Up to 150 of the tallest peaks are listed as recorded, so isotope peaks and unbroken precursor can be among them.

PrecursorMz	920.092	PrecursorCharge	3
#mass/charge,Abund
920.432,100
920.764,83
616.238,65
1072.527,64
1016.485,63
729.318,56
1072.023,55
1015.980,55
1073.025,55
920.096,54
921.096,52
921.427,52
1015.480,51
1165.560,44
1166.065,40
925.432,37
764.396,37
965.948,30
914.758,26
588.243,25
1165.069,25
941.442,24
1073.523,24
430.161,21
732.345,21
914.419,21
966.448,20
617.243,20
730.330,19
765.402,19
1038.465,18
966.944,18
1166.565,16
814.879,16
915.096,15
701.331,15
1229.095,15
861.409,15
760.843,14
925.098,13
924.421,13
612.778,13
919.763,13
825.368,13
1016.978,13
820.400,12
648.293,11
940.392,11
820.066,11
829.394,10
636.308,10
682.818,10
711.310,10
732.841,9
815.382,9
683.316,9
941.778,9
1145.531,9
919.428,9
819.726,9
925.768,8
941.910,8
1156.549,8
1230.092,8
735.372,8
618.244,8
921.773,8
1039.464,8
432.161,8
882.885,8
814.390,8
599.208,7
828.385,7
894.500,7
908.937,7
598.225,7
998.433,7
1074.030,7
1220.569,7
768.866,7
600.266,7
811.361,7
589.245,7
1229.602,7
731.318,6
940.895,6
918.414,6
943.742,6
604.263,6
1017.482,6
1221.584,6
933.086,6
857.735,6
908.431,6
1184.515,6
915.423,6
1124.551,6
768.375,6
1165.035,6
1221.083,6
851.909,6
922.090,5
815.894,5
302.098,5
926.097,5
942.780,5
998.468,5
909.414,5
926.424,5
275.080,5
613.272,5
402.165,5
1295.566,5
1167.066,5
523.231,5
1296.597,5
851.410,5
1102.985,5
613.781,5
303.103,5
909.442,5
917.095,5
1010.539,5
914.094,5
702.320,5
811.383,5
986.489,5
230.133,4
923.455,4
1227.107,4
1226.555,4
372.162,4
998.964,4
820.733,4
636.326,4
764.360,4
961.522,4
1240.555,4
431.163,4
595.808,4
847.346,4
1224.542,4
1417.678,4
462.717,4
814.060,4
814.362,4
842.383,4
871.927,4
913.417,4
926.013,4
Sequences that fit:
1) DGEQWIVDNGHLVAWNC[Carbamidomethyl]PYSIER (99%)
Modified residues: carbamidomethylation on C17
Elemental formula: C122H176N34O38S
Theoretical neutral mass: 2757.2605 Da
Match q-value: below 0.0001
Stretches of unproven order: D1-E3, G10-L12, P18-R23
Identified fragments:
NC[Carbamidomethyl] internal: 275.080
b_3: 302.098
b_4: 430.161
b_4 M+1: 431.163
y_7^2+: 462.717
a_5: 588.243
a_5 M+1: 589.245
b_5-H2O: 598.225
b_5-NH3: 599.208
y_9-NH3^2+: 604.263
y_9^2+: 612.778
b_5: 616.238
b_5 M+1: 617.243
b_5 M+2: 618.244
y_10^2+: 648.293
b_12^2+: 682.818
b_12^2+ M+1: 683.316
b_6-H2O: 711.310
b_6: 729.318
b_13^2+: 732.345
b_13^2+ M+1: 732.841
y_6: 764.396
y_6 M+1: 765.402
b_7-NH3: 811.361
y_13-NH3^2+: 814.390
y_20^3+: 819.726
y_20^3+ M+1: 820.066
y_20^3+ M+2: 820.400
y_20^3+ M+3: 820.733
b_7: 828.385
y_14^2+: 851.410
b_15-H2O^2+: 851.909
y_15^2+: 908.431
y_15^2+ M+1: 908.937
b_16-NH3^2+: 909.414
y_15^2+ M+2: 909.442
parent-H2O^3+: 914.094
parent-NH3^3+: 914.419
parent-NH3^3+ M+1: 914.758
parent-NH3^3+ M+2: 915.096
parent-NH3^3+ M+3: 915.423
parent^3+: 920.096
parent^3+ M+1: 920.432
parent^3+ M+2: 920.764
parent^3+ M+3: 921.096
y_7: 924.421
y_16^2+: 965.948
y_16^2+ M+1: 966.448
y_16^2+ M+2: 966.944
y_17^2+: 1015.480
y_17^2+ M+1: 1015.980
y_17^2+ M+2: 1016.485
y_17^2+ M+3: 1016.978
y_8: 1038.465
y_8 M+1: 1039.464
y_18^2+: 1072.023
y_18^2+ M+1: 1072.527
y_18^2+ M+2: 1073.025
y_18^2+ M+3: 1073.523
y_19-NH3^2+: 1156.549
y_19^2+: 1165.069
y_20-NH3^2+: 1220.569
y_9: 1224.542
y_20^2+: 1229.095
y_20^2+ M+1: 1229.602
y_10: 1295.566

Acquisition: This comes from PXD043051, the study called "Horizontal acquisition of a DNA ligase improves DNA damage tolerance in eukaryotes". Sample: Adineta vaga. The sample: material: whole animal soluble protein extract. enzyme=trypsin. The measurements were made on timsTOF Pro.